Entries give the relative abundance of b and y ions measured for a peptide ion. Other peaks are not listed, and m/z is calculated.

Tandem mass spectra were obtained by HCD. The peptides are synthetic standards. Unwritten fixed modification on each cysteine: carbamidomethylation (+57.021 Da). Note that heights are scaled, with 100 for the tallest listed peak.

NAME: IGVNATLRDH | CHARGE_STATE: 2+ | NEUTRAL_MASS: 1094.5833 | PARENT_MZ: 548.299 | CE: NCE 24
idx          m/z          int          Annotation
---------------------------------------------------
1            156.077      34           y(1)
2            171.113      19           b(2)
3            270.181      18           b(3)
4            271.104      11           y(2)
5            356.690      1            y(6)^2+
6            384.224      14           b(4)
7            413.712      49           y(7)^2+
8            427.205      15           y(3)
9            455.261      11           b(5)
10           463.246      65           y(8)^2+
11           470.764      4            b(9)^2+
12           491.757      100          y(9)^2+
13           540.289      54           y(4)
14           556.309      3            b(6)
15           641.337      49           y(5)
16           669.393      1            b(7)
17           712.374      30           y(6)
18           825.494      6            b(8)
19           826.417      50           y(7)
20           925.485      4            y(8)
21           940.521      19           b(9)
22           982.506      11           y(9)
$$$$

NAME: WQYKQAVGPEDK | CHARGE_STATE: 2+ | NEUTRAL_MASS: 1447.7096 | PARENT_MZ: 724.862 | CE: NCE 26
idx          m/z          int          Annotation
---------------------------------------------------
1            147.113      18           y(1)
2            262.140      30           y(2)
3            315.145      83           b(2)
4            391.182      2            y(3)
5            478.208      21           b(3)
6            488.235      21           y(4)
7            545.257      100          y(5)
8            567.793      20           y(10)^2+
9            606.303      7            b(4)
10           631.822      20           y(11)^2+
11           644.325      29           y(6)
12           651.809      8            b(11)^2+
13           715.362      35           y(7)
14           734.362      15           b(5)
15           805.399      13           b(6)
16           843.421      41           y(8)
17           904.468      34           b(7)
18           961.489      9            b(8)
19           971.516      36           y(9)
20           1134.579     90           y(10)
21           1187.584     9            b(10)
22           1262.638     3            y(11)
23           1302.611     9            b(11)
$$$$

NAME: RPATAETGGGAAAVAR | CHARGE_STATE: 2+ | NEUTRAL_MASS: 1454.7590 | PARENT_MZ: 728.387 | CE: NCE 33
idx          m/z          int          Annotation
---------------------------------------------------
1            175.119      100          y(1)
2            246.156      14           y(2)
3            254.161      9            b(2)
4            426.246      8            b(4)
5            449.723      10           b(10)^2+
6            485.241      46           b(11)^2+
7            520.760      60           b(12)^2+
8            556.278      50           b(13)^2+
9            605.812      6            b(14)^2+
10           626.326      34           b(6)
11           641.331      6            b(15)^2+
12           650.336      19           y(15)^2+
13           672.379      8            y(8)
14           729.400      21           y(9)
15           830.448      46           y(10)
16           898.438      9            b(10)
17           959.490      9            y(11)
18           969.475      18           b(11)
19           1030.528     19           y(12)
20           1040.512     19           b(12)
21           1111.549     45           b(13)
22           1131.575     14           y(13)
23           1202.612     20           y(14)
24           1210.617     21           b(14)
25           1281.655     54           b(15)
26           1299.665     98           y(15)
$$$$

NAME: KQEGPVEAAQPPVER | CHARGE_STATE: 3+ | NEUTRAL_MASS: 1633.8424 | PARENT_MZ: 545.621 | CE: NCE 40
idx          m/z          int          Annotation
---------------------------------------------------
1            175.119      19           y(1)
2            250.645      7            y(4)^2+
3            257.161      3            b(2)
4            270.642      3            b(5)^2+
5            299.171      20           y(5)^2+
6            304.162      3            y(2)
7            320.177      1            b(6)^2+
8            384.698      5            b(7)^2+
9            386.203      5            b(3)
10           403.230      4            y(3)
11           420.217      2            b(8)^2+
12           443.225      14           b(4)
13           500.283      33           y(4)
14           540.278      3            b(5)
15           597.336      100          y(5)
16           639.346      18           b(6)
17           725.394      9            y(6)
18           768.389      22           b(7)
19           796.431      7            y(7)
20           839.426      12           b(8)
21           867.468      4            y(8)
22           910.463      4            b(9)
$$$$

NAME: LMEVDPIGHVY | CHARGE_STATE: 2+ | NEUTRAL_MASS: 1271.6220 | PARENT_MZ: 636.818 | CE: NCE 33
idx          m/z          int          Annotation
---------------------------------------------------
1            182.081      4            y(1)
2            245.132      69           b(2)
3            281.150      4            y(2)
4            343.187      10           y(6)^2+
5            374.174      48           b(3)
6            400.701      2            y(7)^2+
7            418.208      25           y(3)
8            473.243      4            b(4)
9            475.230      36           y(4)
10           496.747      1            b(9)^2+
11           580.276      1            y(10)^2+
12           685.367      100          y(6)
13           800.394      44           y(7)
14           899.462      27           y(8)
15           992.487      2            b(9)
16           1028.505     45           y(9)
17           1159.545     10           y(10)
$$$$

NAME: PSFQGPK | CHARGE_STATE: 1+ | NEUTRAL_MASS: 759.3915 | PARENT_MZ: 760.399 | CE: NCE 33
idx          m/z          int          Annotation
---------------------------------------------------
1            147.113      9            y(1)
2            185.092      24           b(2)
3            244.166      28           y(2)
4            301.187      100          y(3)
5            332.160      23           b(3)
6            429.246      37           y(4)
7            460.219      36           b(4)
8            517.241      20           b(5)
9            576.314      50           y(5)
10           614.293      3            b(6)
11           663.346      43           y(6)
$$$$

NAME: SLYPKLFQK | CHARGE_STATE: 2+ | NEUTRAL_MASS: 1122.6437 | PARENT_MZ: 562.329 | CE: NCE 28
idx          m/z          int          Annotation
---------------------------------------------------
1            147.113      10           y(1)
2            201.123      40           b(2)
3            275.171      3            y(2)
4            332.213      1            y(5)^2+
5            364.187      11           b(3)
6            380.739      19           y(6)^2+
7            422.240      6            y(3)
8            462.271      66           y(7)^2+
9            518.813      3            y(8)^2+
10           535.324      6            y(4)
11           663.419      7            y(5)
12           702.419      1            b(6)
13           760.472      100          y(6)
14           849.487      3            b(7)
15           923.535      31           y(7)
16           977.545      3            b(8)
$$$$

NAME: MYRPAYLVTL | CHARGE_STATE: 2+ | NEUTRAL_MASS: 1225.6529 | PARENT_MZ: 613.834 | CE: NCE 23
idx          m/z          int          Annotation
---------------------------------------------------
1            132.102      8            y(1)
2            233.150      71           y(2)
3            332.218      3            y(3)
4            391.686      1            b(6)^2+
5            445.302      1            y(4)
6            448.228      15           b(7)^2+
7            451.212      4            b(3)
8            497.763      21           b(8)^2+
9            548.286      34           b(9)^2+
10           782.365      13           b(6)
11           895.449      40           b(7)
12           994.518      100          b(8)
13           1095.566     11           b(9)
$$$$

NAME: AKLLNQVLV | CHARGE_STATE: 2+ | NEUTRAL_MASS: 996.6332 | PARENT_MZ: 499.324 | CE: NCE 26
idx          m/z          int          Annotation
---------------------------------------------------
1            118.086      28           y(1)
2            200.139      8            b(2)
3            231.170      41           y(2)
4            313.223      3            b(3)
5            330.239      2            y(3)
6            334.708      27           b(6)^2+
7            384.242      15           b(7)^2+
8            426.307      9            b(4)
9            440.784      3            b(8)^2+
10           458.297      2            y(4)
11           540.350      6            b(5)
12           572.340      2            y(5)
13           668.409      44           b(6)
14           767.477      100          b(7)
15           798.508      1            y(7)
16           880.561      38           b(8)
$$$$